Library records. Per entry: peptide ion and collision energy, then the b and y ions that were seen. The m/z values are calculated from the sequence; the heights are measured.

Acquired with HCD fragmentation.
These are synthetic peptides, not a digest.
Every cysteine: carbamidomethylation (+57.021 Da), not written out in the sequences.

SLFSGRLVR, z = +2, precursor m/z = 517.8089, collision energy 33
175.1190; 100 y1,
201.1234; 54 b2,
417.7509; 25 y7 2+,
860.4988; 17 b8,
474.2929; 10 y8 2+,
344.2166; 8 y6 2+,
348.1918; 8 b3,
387.2714; 8 y3,
687.4260; 7 y6,
834.4944; 7 y7,
274.1874; 5 y2,
300.7007; 5 y5 2+,
648.3464; 5 b6,
761.4304; 5 b7,
600.3940; 2 y5

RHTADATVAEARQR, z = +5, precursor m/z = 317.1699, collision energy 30
365.7014; 100 y6 2+,
291.1432; 65 b5 2+,
581.2791; 53 b5,
265.6615; 40 y4 2+,
415.2356; 29 y7 2+,
294.1673; 19 b2,
330.1828; 17 y5 2+,
175.1190; 16 y1,
652.3162; 15 b6,
326.6617; 14 b6 2+,
198.1111; 12 b3 2+,
303.1775; 9 y2,
233.6297; 6 b4 2+,
466.2521; 6 b4,
147.5873; 5 b2 2+,
395.2150; 5 b3,
713.3633; 5 y13 2+,
465.7594; 2 y8 2+

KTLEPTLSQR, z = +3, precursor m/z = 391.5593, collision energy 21
390.2096; 100 y3,
503.2936; 59 y4,
472.2766; 33 b4,
670.3770; 30 b6,
351.2007; 15 y6 2+,
604.3413; 10 y5,
252.1505; 9 y4 2+,
303.1775; 8 y2,
335.6921; 7 b6 2+,
175.1190; 5 y1,
569.3293; 5 b5,
195.6084; 4 y3 2+,
701.3940; 4 y6,
343.2340; 3 b3,
783.4611; 3 b7

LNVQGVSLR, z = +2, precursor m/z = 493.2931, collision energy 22
228.1343; 100 b2,
531.3250; 84 y5,
659.3835; 69 y6,
758.4519; 60 y7,
327.2027; 36 b3,
375.2350; 26 y3,
379.7296; 26 y7 2+,
455.2613; 12 b4,
436.7511; 11 y8 2+,
474.3035; 9 y4,
872.4948; 9 y8,
175.1190; 4 y1,
611.3511; 4 b6,
288.2030; 3 y2,
330.1954; 3 y6 2+,
512.2827; 2 b5

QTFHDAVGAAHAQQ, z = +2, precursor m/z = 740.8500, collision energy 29
682.3267; 100 y7,
483.2310; 71 y4,
603.7861; 71 b12 2+,
667.8154; 69 b13 2+,
552.7627; 56 y11 2+,
967.4592; 54 y10,
554.2681; 52 y5,
275.1350; 49 y2,
568.2676; 48 b11 2+,
852.4323; 46 y9,
147.0764; 45 y1,
781.3951; 45 y8,
626.2969; 37 y12 2+,
998.4690; 36 b10,
346.1721; 34 y3,
1104.5181; 32 y11,
230.1135; 27 b2,
799.3734; 27 b7,
700.3049; 23 b6,
629.2678; 19 b5,
676.8207; 19 y13 2+,
927.4319; 19 b9,
514.2408; 18 b4,
1135.5280; 15 b11,
1251.5865; 14 y12,
625.3052; 13 y6,
1206.5651; 13 b12,
377.1819; 12 b3,
484.2332; 8 y10 2+,
856.3948; 7 b8,
464.2196; 2 b9 2+,
1334.6237; 2 b13

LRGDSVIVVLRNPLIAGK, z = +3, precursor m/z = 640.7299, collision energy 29
823.5092; 100 b15 2+,
859.0278; 76 b16 2+,
766.9672; 65 b14 2+,
275.1714; 59 y3,
204.1343; 53 y2,
661.8988; 53 b12 2+,
887.5385; 47 b17 2+,
147.1128; 24 y1,
388.2554; 18 y4,
604.8773; 12 b11 2+,
628.3413; 12 b6,
741.4254; 12 b7,
825.9987; 12 y16 2+,
840.4938; 12 b8,
420.7505; 6 b8 2+,
442.2408; 6 b4

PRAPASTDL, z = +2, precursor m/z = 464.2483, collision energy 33
796.3948; 100 b8,
493.2881; 73 b5,
132.1019; 50 y1,
580.3202; 44 b6,
247.1288; 43 y2,
681.3679; 29 b7,
254.1611; 22 b2,
325.1983; 14 b3,
398.7010; 14 b8 2+,
290.6637; 11 b6 2+,
211.6292; 4 b4 2+,
348.1765; 3 y3,
341.1876; 2 b7 2+,
422.2510; 2 b4,
830.4366; 2 y8,
603.2985; 1 y6